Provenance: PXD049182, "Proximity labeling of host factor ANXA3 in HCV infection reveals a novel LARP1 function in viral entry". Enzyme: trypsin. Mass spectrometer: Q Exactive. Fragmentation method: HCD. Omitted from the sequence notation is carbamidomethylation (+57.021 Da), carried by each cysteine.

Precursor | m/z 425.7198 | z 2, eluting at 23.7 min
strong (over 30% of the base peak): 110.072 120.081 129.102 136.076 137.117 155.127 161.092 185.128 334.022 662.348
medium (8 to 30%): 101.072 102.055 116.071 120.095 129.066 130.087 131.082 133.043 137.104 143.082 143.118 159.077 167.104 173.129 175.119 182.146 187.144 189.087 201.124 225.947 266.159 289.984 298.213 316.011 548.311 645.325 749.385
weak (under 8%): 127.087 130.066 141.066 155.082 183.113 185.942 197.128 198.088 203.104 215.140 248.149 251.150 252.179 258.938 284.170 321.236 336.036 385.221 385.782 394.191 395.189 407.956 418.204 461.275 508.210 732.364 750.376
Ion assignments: immonium Y (136.076), a2 (161.092), y1 (185.128), b2 (189.087), y2 (298.213), y3 (461.275), y4 (548.311), y5-NH3 (645.325), y5 (662.348), y6-NH3 (732.364), y6 (749.385)
Candidate sequences: {"TSNSYLR(+10)": "99%"}
Elemental formula: C29[13C]6H57N7[15N]4O13; Calculated mass: 849.4220 Da; Cleavages seen: 6 of 6; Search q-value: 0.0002; From protein: AP-1 complex subunit gamma-1 (AP1G1, O43747); Precursor neutral mass: 849.425 Da; Order not fixed by the main ion series: none